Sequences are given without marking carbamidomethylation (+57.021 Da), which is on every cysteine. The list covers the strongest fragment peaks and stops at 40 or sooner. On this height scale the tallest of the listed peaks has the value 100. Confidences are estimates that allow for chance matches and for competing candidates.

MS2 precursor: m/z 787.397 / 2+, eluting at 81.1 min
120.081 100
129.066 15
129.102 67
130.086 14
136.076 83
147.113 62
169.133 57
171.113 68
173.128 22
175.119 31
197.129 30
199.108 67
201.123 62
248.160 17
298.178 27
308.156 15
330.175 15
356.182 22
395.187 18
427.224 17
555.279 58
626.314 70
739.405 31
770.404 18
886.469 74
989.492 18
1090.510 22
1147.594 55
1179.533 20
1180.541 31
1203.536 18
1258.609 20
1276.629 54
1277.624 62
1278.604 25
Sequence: TPVENFFLAGSYTK
Confidence in the match: 99%
PTMs: none; Theoretical neutral mass: 1572.7824 Da; Intensity explained: 76%; Cleavages seen: 9 of 13; Neutral mass: 1572.779 Da
Interpreted peaks: 120.081 (immonium F) | 136.076 (immonium Y) | 886.469 (y8) | 626.314 (y6) | 171.113 (a2) | 129.102 (y1-H2O) | 199.108 (b2) | 147.113 (y1) | 1277.624 (y11 iso1) | 555.279 (y5) | 169.133 (int PV-CO) | 1147.594 (y10) | 1276.629 (y11) | 739.405 (y7) | 197.129 (int PV) | 298.178 (b3) | 1258.609 (y11-H2O) | 427.224 (b4) | 248.160 (y2) | 129.066 (int AG) | 130.086 (y1-NH3)

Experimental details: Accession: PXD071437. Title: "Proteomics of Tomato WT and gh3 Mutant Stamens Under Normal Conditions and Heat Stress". Material from Solanum lycopersicum was analysed. Conditions of this sample: strain: Micro-Tom; material: stamens from 10 mm floral buds. The sample was digested using trypsin. What were the spectra measured on? Q Exactive.